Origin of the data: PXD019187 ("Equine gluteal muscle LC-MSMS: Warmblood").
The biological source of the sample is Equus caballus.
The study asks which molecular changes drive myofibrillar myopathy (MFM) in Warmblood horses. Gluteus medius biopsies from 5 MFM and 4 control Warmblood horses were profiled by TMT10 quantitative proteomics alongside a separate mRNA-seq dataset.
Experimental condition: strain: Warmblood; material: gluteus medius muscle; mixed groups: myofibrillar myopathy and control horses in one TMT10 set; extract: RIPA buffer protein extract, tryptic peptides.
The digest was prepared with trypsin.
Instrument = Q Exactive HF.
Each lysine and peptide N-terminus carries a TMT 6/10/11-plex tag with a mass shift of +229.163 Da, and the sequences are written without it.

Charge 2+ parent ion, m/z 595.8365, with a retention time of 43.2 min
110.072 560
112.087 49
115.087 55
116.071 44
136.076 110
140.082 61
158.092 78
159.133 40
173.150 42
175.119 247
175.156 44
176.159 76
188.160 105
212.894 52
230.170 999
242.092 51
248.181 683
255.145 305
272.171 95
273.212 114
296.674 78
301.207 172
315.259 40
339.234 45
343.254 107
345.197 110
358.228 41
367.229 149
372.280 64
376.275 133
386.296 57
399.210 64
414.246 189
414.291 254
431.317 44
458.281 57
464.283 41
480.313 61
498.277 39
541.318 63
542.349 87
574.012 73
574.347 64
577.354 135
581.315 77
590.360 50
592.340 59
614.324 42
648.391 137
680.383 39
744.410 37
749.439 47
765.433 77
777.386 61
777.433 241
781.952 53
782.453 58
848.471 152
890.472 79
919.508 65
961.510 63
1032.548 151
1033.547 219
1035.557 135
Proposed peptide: ALYAEAAPR
How sure: near certain
Molecular formula: C51[13C]4H88N13[15N]O15
Monoisotopic mass: 1189.6658 Da
Intensity explained: 46%
Source protein: Sarcalumenin (SRL, F6WRB4)
Protein's organism: Equus caballus
Neutral mass: 1189.658 Da
Fragment ions:
ion	m/z
imm R-NH3	112.087
imm Y	136.076
y1-NH3	158.092
y1	175.119
intact tag	230.170
y2-NH3	255.145
y2	272.171
a1	273.212
b1	301.207
a2	386.296
y4	414.246
b2	414.291
b3	577.354
y6	614.324
b4	648.391
a5	749.439
y7	777.386
b5	777.433
b6	848.471
y8	890.472
b7	919.508